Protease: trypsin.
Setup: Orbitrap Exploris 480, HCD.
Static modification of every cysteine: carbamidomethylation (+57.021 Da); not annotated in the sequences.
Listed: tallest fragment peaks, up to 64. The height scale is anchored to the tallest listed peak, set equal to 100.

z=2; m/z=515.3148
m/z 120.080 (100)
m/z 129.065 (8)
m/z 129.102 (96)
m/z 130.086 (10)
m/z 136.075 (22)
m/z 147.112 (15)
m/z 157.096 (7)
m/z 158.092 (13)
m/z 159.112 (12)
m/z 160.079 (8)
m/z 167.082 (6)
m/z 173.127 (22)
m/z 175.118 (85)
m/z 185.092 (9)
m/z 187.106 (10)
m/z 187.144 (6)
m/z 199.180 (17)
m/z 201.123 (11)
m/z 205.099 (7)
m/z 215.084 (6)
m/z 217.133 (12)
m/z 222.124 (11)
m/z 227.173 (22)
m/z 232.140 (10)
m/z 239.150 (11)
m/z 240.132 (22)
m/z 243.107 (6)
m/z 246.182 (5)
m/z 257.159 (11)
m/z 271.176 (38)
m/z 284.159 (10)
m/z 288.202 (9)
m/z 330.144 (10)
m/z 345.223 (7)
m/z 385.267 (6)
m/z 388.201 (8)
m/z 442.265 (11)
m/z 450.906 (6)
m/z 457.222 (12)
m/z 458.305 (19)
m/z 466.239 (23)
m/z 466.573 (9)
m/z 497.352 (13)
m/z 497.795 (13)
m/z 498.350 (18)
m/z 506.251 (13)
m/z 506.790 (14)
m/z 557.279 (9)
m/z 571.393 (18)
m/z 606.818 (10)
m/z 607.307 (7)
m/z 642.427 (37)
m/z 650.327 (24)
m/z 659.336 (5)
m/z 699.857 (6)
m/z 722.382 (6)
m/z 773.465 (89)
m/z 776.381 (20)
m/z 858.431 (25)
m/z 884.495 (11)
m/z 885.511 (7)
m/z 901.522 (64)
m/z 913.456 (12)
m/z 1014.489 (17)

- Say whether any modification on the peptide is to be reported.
  No, none.

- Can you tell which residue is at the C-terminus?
  Arginine (R)

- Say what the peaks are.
  158.092 = y1-NH3, 175.118 = y1, 232.140 = y2, 239.150 = b2-H2O, 240.132 = b2-NH3, 257.159 = b2, 345.223 = y3, 388.201 = b3, 458.305 = y4, 571.393 = y5, 642.427 = y6, 773.465 = y7, 884.495 = y8-NH3, 901.522 = y8

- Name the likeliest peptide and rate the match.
    KQMAILLGR [confident, 99%]